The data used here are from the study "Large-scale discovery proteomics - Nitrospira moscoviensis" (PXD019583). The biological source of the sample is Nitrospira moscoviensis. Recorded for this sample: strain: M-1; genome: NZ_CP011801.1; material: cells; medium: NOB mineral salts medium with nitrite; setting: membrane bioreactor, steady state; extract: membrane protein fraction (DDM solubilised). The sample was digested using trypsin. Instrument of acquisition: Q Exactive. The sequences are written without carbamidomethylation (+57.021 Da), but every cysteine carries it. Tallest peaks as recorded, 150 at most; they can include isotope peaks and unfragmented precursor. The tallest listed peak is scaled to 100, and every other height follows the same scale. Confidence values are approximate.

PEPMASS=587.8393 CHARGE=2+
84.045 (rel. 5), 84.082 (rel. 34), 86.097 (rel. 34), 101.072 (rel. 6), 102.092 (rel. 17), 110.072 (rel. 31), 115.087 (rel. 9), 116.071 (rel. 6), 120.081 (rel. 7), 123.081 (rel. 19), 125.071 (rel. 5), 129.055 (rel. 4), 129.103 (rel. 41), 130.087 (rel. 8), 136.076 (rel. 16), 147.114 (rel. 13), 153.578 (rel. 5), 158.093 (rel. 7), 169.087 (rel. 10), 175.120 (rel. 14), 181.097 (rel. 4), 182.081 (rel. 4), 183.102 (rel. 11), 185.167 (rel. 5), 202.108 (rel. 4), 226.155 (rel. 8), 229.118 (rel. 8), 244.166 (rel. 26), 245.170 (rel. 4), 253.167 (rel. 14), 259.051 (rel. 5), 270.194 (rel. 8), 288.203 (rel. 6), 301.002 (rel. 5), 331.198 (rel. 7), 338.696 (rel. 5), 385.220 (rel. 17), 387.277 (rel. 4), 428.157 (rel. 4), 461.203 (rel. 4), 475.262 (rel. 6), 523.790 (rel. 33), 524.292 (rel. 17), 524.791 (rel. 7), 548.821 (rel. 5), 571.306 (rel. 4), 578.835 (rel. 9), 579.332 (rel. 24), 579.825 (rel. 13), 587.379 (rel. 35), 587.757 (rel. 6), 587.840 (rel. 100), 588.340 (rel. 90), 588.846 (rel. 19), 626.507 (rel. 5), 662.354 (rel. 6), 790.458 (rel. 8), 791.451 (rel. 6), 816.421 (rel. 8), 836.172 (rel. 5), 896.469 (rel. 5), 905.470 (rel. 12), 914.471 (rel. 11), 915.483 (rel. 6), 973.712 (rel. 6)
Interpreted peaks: y1+ at 147.114, y2+ at 244.166, y3+ at 331.198, y7+ at 790.458, b2+ at 270.194, b3+ at 385.220, y1-H2O+ at 129.103, y1-NH3+ at 130.087, y2-H2O+ at 226.155, b2-NH3+ at 253.167, precursor-H2O++ at 578.835, precursor-NH3++ at 579.332, precursor++ at 587.840, Imm-K-NH3 at 84.082, Imm-L/I at 86.097, Imm-F at 120.081, y2+ 13C at 245.170, precursor++ 13C at 588.340, precursor++ 13C2 at 588.846
Proposed sequence: IRDFRGVSPK, firm, 99%
PTMs: none | Elemental formula: C52H87N17O14 | Error: +1.9 ppm | Explained intensity: 53% | Bonds covered: 5 of 9 | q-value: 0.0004 | Protein match: Large ribosomal subunit protein uL5 (rplE, A0A0K2G9J7) | Location: 147-156 | Taxon: Nitrospira moscoviensis | Measured neutral mass: 1173.664 Da